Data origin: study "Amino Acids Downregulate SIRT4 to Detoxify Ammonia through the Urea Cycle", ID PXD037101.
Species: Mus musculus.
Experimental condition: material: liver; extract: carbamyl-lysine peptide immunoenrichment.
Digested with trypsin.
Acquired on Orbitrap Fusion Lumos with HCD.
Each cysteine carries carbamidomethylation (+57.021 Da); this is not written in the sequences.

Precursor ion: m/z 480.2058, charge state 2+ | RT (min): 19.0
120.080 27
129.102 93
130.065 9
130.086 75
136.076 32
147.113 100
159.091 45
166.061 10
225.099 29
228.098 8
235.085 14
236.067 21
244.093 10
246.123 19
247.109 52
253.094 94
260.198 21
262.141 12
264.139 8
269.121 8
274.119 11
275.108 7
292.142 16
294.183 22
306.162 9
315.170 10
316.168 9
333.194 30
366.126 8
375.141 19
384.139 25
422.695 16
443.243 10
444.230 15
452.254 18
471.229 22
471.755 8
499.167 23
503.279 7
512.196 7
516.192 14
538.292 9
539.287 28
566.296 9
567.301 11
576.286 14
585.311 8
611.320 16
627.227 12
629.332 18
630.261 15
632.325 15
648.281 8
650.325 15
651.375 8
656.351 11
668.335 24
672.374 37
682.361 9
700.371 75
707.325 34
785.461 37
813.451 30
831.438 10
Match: DHMDQWK (firm, 99%)
Modified residues: none; Monoisotopic mass: 958.3967 Da; Precursor error: +0.4 ppm; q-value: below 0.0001; Source protein: Sterol 26-hydroxylase, mitochondrial (Cyp27a1, Q9DBG1); Precursor neutral mass: 958.397 Da
Peak identities: 147.113: y1 | 253.094: b2 | 129.102: y1-H2O | 130.086: y1-NH3 | 159.091: imm(W) | 707.325: y5 | 333.194: y2 | 225.099: a2 | 384.139: b3 | 499.167: b4 | 422.695: y6(2+) | 444.230: y3-NH3 | 576.286: y4 | 235.085: b2-H2O | 627.227: b5 | 443.243: y3-H2O | 316.168: y2-NH3 | 366.126: b3-H2O | 512.196: int. HMDQ